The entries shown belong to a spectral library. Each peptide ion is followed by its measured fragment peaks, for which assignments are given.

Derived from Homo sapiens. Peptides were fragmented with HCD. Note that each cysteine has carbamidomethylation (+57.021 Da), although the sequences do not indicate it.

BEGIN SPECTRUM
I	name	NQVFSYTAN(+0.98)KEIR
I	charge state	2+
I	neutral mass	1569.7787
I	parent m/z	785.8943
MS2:
120.081, 3 = Imm-F / 129.102, 5 / 130.086, 3 / 132.076, 22 /
143.117, 11 / 147.112, 10 / 171.112, 9 / 175.118, 11 = y1 /
186.123, 25 / 209.055, 4 / 214.117, 11 / 226.081, 22 = b2-NH3 /
228.134, 4 = internal QV / 232.139, 3 / 243.108, 100 = b2 / 262.139, 9 /
277.117, 3 / 288.202, 24 = y2 / 295.010, 3 / 307.139, 3 /
325.149, 13 = b3-NH3 / 327.200, 3 / 342.176, 60 = b3 / 343.172, 4 /
464.955, 5 / 489.245, 4 = b4 / 525.203, 3 / 541.778, 3 = y9++ /
545.339, 23 = y4 / 546.335, 3 / 592.248, 5 / 596.246, 3 /
615.311, 12 = y10++ / 647.247, 3 / 655.234, 3 / 660.371, 4 = y5 /
664.845, 12 = y11++ / 703.238, 4 / 712.245, 11 / 720.354, 3 = y12-NH3++ /
721.241, 3 / 729.348, 3 / 730.371, 3 / 731.403, 10 = y6 /
767.290, 8 / 768.389, 3 / 768.870, 9 / 776.283, 22 /
777.273, 4 / 777.388, 12 = parent-NH3++ / 832.447, 30 = y7 / 995.523, 23 = y8 /
1058.556, 3 / 1082.544, 59 = y9 / 1226.499, 3 / 1227.480, 3 /
1229.615, 90 = y10 / 1238.157, 3 / 1283.589, 9 = b11 / 1328.682, 31 = y11 /
1355.510, 3 / 1357.517, 4 / 1358.540, 7 / 1423.494, 4
END SPECTRUM
Estimated confidence: 99%

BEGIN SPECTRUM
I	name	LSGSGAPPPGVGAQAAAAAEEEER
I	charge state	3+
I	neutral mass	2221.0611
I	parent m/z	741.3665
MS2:
129.518, 2 / 132.767, 2 / 162.247, 2 / 162.457, 2 /
167.057, 17 / 175.120, 4 = y1 / 214.121, 3 = internal GVG / 214.739, 3 /
225.044, 4 / 239.097, 16 / 241.070, 15 / 257.128, 5 = internal GAQ /
258.860, 3 / 281.053, 3 / 284.014, 4 / 295.745, 3 /
299.064, 100 / 300.064, 4 / 342.143, 13 / 344.979, 5 /
349.192, 3 = internal PPPG / 355.073, 17 / 359.031, 45 / 360.154, 8 /
388.212, 4 / 413.067, 3 / 415.041, 27 / 428.220, 7 /
429.033, 4 / 429.091, 7 / 445.247, 6 / 448.260, 6 = internal PPPGV /
455.229, 19 = b6-H2O / 473.240, 27 = b6 / 489.260, 7 / 519.320, 4 /
562.257, 15 = y4 / 576.318, 6 / 578.774, 5 = y11-H2O++ / 624.328, 19 /
691.296, 17 = y5 / 704.381, 18 / 762.331, 46 = y6 / 775.410, 21 /
778.381, 5 = y16++ / 778.873, 7 / 821.418, 14 = b10 / 826.906, 22 = y17++ /
833.368, 46 = y7 / 846.450, 14 / 875.436, 36 = y18++ / 904.405, 43 = y8 /
920.487, 5 = b11 / 936.459, 4 / 975.449, 44 = y9 / 1046.481, 27 = y10 /
1174.529, 8 = y11
END SPECTRUM
Estimated confidence: 99%